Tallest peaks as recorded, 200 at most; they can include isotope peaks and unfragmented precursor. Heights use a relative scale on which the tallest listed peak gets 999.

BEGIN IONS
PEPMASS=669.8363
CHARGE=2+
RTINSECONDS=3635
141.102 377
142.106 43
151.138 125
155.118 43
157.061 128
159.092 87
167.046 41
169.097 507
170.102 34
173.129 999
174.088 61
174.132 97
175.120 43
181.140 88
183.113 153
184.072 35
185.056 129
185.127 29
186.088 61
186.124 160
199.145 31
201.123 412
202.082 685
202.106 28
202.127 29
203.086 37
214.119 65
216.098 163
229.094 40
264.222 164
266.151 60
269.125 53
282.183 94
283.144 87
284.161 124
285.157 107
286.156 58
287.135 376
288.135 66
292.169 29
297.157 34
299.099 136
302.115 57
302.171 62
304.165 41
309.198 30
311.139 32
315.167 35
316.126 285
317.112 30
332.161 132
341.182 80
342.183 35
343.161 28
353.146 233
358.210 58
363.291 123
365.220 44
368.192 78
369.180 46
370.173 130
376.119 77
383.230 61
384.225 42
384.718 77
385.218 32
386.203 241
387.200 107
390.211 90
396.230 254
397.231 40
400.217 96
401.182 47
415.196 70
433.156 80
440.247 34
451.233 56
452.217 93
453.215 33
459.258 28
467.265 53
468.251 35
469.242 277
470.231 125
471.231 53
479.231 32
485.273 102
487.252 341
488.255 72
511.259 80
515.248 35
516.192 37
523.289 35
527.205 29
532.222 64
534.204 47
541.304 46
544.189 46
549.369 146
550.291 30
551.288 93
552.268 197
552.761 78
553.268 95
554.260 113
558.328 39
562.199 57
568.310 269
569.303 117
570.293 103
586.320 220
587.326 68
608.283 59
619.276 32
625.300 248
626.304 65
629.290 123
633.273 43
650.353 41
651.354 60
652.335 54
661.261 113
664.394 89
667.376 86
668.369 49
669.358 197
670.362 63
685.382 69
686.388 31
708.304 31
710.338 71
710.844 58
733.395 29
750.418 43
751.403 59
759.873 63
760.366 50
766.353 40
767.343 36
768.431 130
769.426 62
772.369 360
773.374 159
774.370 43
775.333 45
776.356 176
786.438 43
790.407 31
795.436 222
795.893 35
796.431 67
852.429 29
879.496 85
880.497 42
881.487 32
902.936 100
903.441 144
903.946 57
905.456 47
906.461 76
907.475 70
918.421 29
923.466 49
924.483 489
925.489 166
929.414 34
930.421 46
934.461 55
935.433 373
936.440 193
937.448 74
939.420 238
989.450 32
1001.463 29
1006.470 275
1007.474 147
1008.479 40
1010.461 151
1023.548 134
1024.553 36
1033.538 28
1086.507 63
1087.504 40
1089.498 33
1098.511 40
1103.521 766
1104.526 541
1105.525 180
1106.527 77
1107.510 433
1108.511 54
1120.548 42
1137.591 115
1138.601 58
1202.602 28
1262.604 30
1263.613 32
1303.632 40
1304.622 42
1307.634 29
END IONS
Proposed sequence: SNNVEMDWVLK[Label:2H(4)] (99%)
Formula: C58H87[2H]4N15O19S
Precursor error: -0.5 ppm
Share of listed intensity explained: 19%
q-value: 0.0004
Source protein: Heterogeneous nuclear ribonucleoprotein H (HNRNPH1, P31943)
Precursor neutral mass: 1337.658 Da
Order not fixed by the main ion series: S1-N2
Matched peaks: 202.082 b2 | 924.483 y7 | 316.126 b3 | 795.436 y6 | 925.489 y7 iso1 | 264.222 y2 | 549.369 y4 | 299.099 b3-NH3 | 1023.548 y8 | 185.056 b2-NH3 | 151.138 y1 | 363.291 y3 | 569.303 y9^2+ | 1137.591 y9 | 387.200 a4 | 664.394 y5 | 159.092 W immonium | 433.156 int. MDW | 376.119 int. EMD | 906.461 y7-H2O | 415.196 b4 | 288.135 a3 | 532.222 int. MDWV | 174.088 a2 | 1138.601 y9 iso1 | 562.199 int. EMDW | 401.182 int. DWV | 203.086 b2 iso1 | 1024.553 y8 iso1 | 184.072 b2-H2O | 527.205 b5-NH3 | 343.161 int. NVE

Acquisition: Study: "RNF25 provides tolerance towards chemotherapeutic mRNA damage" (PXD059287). The sample is from Homo sapiens. Sample conditions: strain: HAP1; material: cells; dose: 5 µM; time: 4 hours; extract: diGly (ubiquitin remnant) peptide enrichment. The proteins underwent trypsin digestion. Acquisition: HCD on Q Exactive Plus.